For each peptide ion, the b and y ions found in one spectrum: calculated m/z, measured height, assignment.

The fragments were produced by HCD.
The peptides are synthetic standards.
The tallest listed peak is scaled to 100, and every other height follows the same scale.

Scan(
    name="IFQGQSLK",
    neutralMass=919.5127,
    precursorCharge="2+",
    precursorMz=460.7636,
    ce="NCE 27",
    mz=[660.367, 807.436, 532.309, 404.222, 261.160, 147.113, 389.218, 260.197, 347.229],
    RelativeIntensity=[100, 61, 43, 28, 27, 26, 7, 6, 6],
    label=["y6", "y7", "y5", "y7²⁺", "b2", "y1", "b3", "y2", "y3"]
)

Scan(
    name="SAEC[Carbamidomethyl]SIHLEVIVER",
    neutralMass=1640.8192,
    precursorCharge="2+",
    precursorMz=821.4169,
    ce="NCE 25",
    mz=[994.568, 857.509, 744.425, 742.382, 677.861, 898.409, 1194.684, 497.788, 516.314, 175.119, 1239.604, 403.230, 1126.520, 785.325, 777.901, 648.266, 1107.652, 448.150, 304.162],
    RelativeIntensity=[100, 47, 41, 37, 32, 31, 29, 14, 14, 13, 12, 12, 12, 11, 11, 10, 10, 9, 8],
    label=["y8", "y7", "y6", "y12²⁺", "y11²⁺", "b8", "y10", "y8²⁺", "y4", "y1", "b11", "y3", "b10", "b7", "y13²⁺", "b6", "y9", "b4", "y2"]
)

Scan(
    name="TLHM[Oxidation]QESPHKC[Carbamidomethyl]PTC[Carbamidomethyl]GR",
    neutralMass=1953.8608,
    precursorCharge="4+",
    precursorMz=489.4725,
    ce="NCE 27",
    mz=[580.917, 556.758, 371.508, 392.171, 508.232, 215.139, 590.271, 400.518, 378.671, 600.274, 422.187, 750.302, 535.231, 352.198, 575.250, 664.795, 618.612, 455.873, 295.639, 439.702, 756.334, 521.906, 878.397, 339.157],
    RelativeIntensity=[100, 47, 23, 23, 21, 15, 14, 12, 12, 10, 9, 9, 8, 8, 8, 8, 7, 7, 6, 6, 6, 6, 6, 6],
    label=["y14³⁺", "y9²⁺", "y9³⁺", "y3", "y8²⁺", "b2", "y5", "y10³⁺", "b6²⁺", "y10²⁺", "b7²⁺", "y6", "y13³⁺", "b3", "b14³⁺", "y11²⁺", "y15³⁺", "b11³⁺", "y5²⁺", "y7²⁺", "b6", "b13³⁺", "y7", "y8³⁺"]
)

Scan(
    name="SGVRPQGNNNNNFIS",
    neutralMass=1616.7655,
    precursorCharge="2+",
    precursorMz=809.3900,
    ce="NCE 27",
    mz=[700.327, 626.792, 400.230, 756.869, 569.771, 625.342, 1252.578, 1138.535, 1399.646, 219.134, 1024.492, 910.449, 796.406, 1218.550, 512.750, 366.202, 682.363, 993.438, 244.129],
    RelativeIntensity=[100, 41, 15, 10, 9, 9, 7, 7, 6, 5, 4, 4, 4, 3, 3, 2, 1, 1, 1],
    label=["b13²⁺", "b12²⁺", "b4", "b14²⁺", "b11²⁺", "b6", "b12", "b11", "b13", "y2", "b10", "b9", "b8", "y11", "b10²⁺", "y3", "b7", "y9", "b3"]
)

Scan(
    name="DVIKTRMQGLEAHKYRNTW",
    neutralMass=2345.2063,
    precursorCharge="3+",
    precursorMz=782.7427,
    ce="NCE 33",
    mz=[739.352, 867.447, 1010.021, 215.103, 502.757, 1066.563, 538.275, 945.973, 1004.506, 804.438, 1271.678, 636.342, 576.289, 1075.543, 1342.715, 205.097, 671.861, 602.797, 571.821, 306.145, 1204.586, 328.187, 817.399, 515.279, 713.430, 1029.551, 895.449, 434.227, 659.339, 972.530],
    RelativeIntensity=[100, 99, 70, 65, 58, 47, 47, 47, 36, 30, 20, 18, 18, 18, 18, 15, 13, 9, 8, 8, 7, 7, 7, 7, 6, 6, 5, 5, 5, 5],
    label=["y5", "y6", "y16²⁺", "b2", "y7²⁺", "y17²⁺", "y8²⁺", "y15²⁺", "y7", "b14²⁺", "b11", "b11²⁺", "y4", "y8", "b12", "y1", "b12²⁺", "y9²⁺", "b10²⁺", "y2", "y9", "b3", "y13²⁺", "b9²⁺", "b6", "b9", "y14²⁺", "y6²⁺", "y10²⁺", "b8"]
)

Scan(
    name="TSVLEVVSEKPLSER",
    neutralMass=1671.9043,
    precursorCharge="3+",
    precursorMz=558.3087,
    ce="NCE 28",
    mz=[693.385, 742.920, 636.843, 189.087, 786.436, 572.322, 601.330, 522.788, 945.500, 473.254, 175.119, 288.155, 530.282, 729.425],
    RelativeIntensity=[100, 91, 47, 32, 26, 20, 17, 15, 14, 14, 10, 8, 7, 6],
    label=["y12²⁺", "y13²⁺", "y11²⁺", "b2", "y14²⁺", "y10²⁺", "y5", "y9²⁺", "y8", "y8²⁺", "y1", "b3", "b5", "y6"]
)

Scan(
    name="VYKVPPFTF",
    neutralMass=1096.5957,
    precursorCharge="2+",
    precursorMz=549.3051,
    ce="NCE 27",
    mz=[608.308, 166.086, 835.471, 267.134, 490.302, 831.476, 998.535, 932.524, 263.139, 707.376, 466.766, 511.255, 587.355, 391.234, 342.708, 416.242],
    RelativeIntensity=[100, 65, 60, 57, 45, 42, 42, 35, 22, 15, 13, 12, 11, 9, 8, 7],
    label=["y5", "y1", "y7", "y2", "b4", "b7", "y8", "b8", "b2", "y6", "b8²⁺", "y4", "b5", "b3", "b6²⁺", "b7²⁺"]
)